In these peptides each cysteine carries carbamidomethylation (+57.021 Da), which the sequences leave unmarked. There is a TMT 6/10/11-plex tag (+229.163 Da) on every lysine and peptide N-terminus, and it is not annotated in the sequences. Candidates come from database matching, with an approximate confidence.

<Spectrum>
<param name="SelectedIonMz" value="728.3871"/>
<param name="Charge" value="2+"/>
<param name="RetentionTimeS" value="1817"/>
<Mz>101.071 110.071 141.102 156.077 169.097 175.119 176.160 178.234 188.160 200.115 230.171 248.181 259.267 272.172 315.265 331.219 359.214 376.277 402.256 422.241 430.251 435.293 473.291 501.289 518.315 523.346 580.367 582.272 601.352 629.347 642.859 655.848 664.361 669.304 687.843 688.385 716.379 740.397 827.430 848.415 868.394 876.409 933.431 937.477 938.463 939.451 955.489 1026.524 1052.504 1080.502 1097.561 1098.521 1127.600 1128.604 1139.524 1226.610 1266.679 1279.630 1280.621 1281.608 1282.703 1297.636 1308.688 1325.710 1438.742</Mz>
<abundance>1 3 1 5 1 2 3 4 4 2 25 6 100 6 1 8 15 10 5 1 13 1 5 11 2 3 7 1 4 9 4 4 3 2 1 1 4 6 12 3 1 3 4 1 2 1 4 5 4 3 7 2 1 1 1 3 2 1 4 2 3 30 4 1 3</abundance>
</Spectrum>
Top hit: EAAQSCGFK
Confidence: firm, 99%
Mods: only the fixed ones; Elemental formula: C57[13C]8H104N14[15N]2O19S; Precursor mass error: +0.2 ppm; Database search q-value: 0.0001; Protein match: Aspartate aminotransferase (aspB, P53001); Position in protein: 330-338; Neutral mass: 1454.760 Da; Order not shown by the fragments: none
Ion assignments: 101.071 = imm Q | 230.171 = cleaved tag | 331.219 = a1 | 359.214 = b1 | 376.277 = y1 | 402.256 = a2 | 430.251 = b2 | 473.291 = a3 | 501.289 = b3 | 523.346 = y2 | 580.367 = y3 | 601.352 = a4 | 629.347 = b4 | 688.385 = a5 | 716.379 = b5 | 740.397 = y4 | 827.430 = y5 | 848.415 = a6 | 876.409 = b6 | 933.431 = b7 | 937.477 = y6-18 | 938.463 = y6-17 | 955.489 = y6 | 1026.524 = y7 | 1052.504 = a8 | 1080.502 = b8 | 1097.561 = y8

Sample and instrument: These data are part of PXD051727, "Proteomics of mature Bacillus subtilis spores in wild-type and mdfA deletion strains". Organism: Bacillus subtilis PY79. Sample conditions: strain: PY79; material: mature spores; extract: high pH reversed-phase peptide fraction; fraction: 4. The digest was prepared with trypsin. The data come from Orbitrap Fusion.